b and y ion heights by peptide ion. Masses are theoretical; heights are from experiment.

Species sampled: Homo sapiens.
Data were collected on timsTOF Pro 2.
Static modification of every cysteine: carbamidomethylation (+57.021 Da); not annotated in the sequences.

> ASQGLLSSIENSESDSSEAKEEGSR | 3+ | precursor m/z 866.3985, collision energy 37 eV
344.1565=626 = b4
448.2150=357 = y4
457.2405=603 = b5
540.2518=422 = y10^2+
570.3246=707 = b6
577.2576=486 = y5
597.7653=490 = y11^2+
641.2813=630 = y12^2+
657.3566=349 = b7
705.8026=723 = y13^2+
744.3887=265 = b8
749.3186=751 = y14^2+
776.3897=478 = y7
806.3401=478 = y15^2+
857.4727=245 = b9
870.8614=984 = y16^2+
927.4034=530 = y17^2+
970.9194=514 = y18^2+
986.5153=430 = b10
1010.9689=398 = b20^2+
1014.4354=847 = y19^2+
1070.9774=992 = y20^2+
1079.4963=490 = y10
1127.5195=562 = y21^2+
1156.0303=1000 = y22^2+
1187.5902=153 = b12
1194.5233=273 = y11
1212.0382=490 = b24^2+
1281.5553=329 = y12
1497.6300=406 = y14

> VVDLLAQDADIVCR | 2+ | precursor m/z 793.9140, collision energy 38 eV
314.1711=854 = b3
335.1496=571 = y2
427.2551=1000 = b4
434.2180=935 = y3
540.3392=763 = b5
547.3021=500 = y4
611.3763=485 = b6
662.3290=475 = y5
739.4349=449 = b7
848.3931=535 = y7
854.4618=869 = b8
976.4517=692 = y8
1047.4888=854 = y9
1160.5729=414 = y10
1252.6783=636 = b12
1273.6569=323 = y11

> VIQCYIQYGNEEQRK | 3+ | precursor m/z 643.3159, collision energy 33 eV
303.2139=751 = y2
341.2183=484 = b3
560.3151=498 = y4
576.2756=825 = y9^2+
632.8177=862 = y10^2+
689.3577=558 = y5
714.3493=968 = y11^2+
794.3646=539 = y12^2+
803.4006=479 = y6
858.3939=1000 = y13^2+
860.4221=498 = y7
905.4550=682 = b7
914.9360=862 = y14^2+
1023.4854=525 = y8
1151.5439=452 = y9
1264.6281=479 = y10

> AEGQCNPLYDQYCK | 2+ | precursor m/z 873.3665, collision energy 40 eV
386.1670=314 = b4
470.2068=429 = y3
546.1977=497 = b5
598.2654=1000 = y4
660.2406=199 = b6
713.2923=621 = y5
757.2933=323 = b7
870.3774=459 = b8
876.3557=478 = y6
989.4397=213 = y7
1033.4408=254 = b9
1086.4924=263 = y8
1148.4677=150 = b10
1200.5354=596 = y9
1276.5262=143 = b11
1360.5660=219 = y10

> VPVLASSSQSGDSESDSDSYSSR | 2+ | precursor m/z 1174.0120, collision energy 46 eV
480.3181=1000 = b5
512.2463=288 = y4
599.2784=597 = y5
741.4141=506 = b8
1334.4979=271 = y12